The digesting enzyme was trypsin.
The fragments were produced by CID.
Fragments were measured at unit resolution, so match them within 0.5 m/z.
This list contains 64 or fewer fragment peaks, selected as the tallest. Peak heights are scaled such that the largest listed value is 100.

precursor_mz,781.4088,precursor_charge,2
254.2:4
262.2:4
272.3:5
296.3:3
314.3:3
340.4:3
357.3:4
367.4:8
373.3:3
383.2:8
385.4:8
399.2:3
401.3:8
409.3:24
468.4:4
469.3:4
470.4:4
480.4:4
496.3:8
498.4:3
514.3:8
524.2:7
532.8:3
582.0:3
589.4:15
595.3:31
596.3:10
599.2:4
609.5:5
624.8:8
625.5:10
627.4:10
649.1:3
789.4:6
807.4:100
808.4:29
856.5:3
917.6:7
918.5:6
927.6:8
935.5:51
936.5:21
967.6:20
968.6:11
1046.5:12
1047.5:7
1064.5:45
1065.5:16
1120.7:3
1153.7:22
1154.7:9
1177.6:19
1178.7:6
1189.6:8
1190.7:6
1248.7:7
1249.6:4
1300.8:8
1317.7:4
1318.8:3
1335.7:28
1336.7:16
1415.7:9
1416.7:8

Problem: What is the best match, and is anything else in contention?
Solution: LISALEKPDADFDK
Estimated confidence: confident

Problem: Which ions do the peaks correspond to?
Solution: [(262.2, "y2"), (296.3, "b3-H2O"), (314.3, "b3"), (357.3, "a4"), (367.4, "b4-H2O"), (385.4, "b4"), (409.3, "y3"), (468.4, "y8^2"), (470.4, "a5"), (480.4, "b5-H2O"), (498.4, "b5"), (532.8, "y9^2"), (589.4, "y10^2"), (595.3, "y5"), (596.3, "y5 M+1"), (609.5, "b6-H2O"), (624.8, "y11^2"), (627.4, "b6"), (789.4, "y7-H2O"), (807.4, "y7"), (808.4, "y7 M+1"), (917.6, "y8-H2O"), (935.5, "y8"), (936.5, "y8 M+1"), (967.6, "b9"), (968.6, "b9 M+1"), (1046.5, "y9-H2O"), (1064.5, "y9"), (1065.5, "y9 M+1"), (1153.7, "b11"), (1154.7, "b11 M+1"), (1177.6, "y10"), (1178.7, "y10 M+1"), (1248.7, "y11"), (1249.6, "y11 M+1"), (1300.8, "b12"), (1317.7, "y12-H2O"), (1318.8, "y12-H2O M+1"), (1335.7, "y12"), (1336.7, "y12 M+1"), (1415.7, "b13"), (1416.7, "b13 M+1")]

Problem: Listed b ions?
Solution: b3, b4, b5, b6, b9, b11, b12 and b13.